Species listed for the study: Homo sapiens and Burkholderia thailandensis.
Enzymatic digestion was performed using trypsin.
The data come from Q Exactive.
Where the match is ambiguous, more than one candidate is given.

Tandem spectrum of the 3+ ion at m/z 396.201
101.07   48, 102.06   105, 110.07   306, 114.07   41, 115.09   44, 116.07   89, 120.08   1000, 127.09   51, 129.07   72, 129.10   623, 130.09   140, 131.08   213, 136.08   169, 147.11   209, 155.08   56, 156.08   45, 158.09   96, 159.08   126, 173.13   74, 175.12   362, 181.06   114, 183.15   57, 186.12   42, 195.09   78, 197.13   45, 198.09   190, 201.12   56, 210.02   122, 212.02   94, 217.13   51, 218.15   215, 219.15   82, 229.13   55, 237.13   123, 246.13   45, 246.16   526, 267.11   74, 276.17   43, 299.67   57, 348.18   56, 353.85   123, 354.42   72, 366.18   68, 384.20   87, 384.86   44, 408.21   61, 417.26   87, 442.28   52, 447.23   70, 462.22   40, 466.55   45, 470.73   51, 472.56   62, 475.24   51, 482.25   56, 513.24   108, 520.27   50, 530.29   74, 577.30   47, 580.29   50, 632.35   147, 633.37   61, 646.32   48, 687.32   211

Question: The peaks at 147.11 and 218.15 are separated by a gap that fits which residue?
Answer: The difference is 71.04, which corresponds to alanine (A), residue mass 71.04.

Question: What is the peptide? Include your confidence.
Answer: FVHELNNDAK
How sure: 0.99

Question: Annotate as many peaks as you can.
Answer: 102.06 Imm-E, 110.07 Imm-H, 120.08 Imm-F, 129.10 y1-H2O, 130.09 y1-NH3, 147.11 y1, 201.12 y2-NH3, 218.15 y2, 219.15 a2, 229.13 b2-H2O, 366.18 internal VHE, 384.20 b3, 447.23 y4, 462.22 y8-NH3^2, 470.73 y8^2, 513.24 b4, 520.27 y9^2

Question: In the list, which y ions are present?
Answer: y1, y2, y4, y8 and y9.

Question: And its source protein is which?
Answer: Spermidine N(1)-acetyltransferase (speG, A0AAW9D4H2, Burkholderia thailandensis), residues 22 to 31.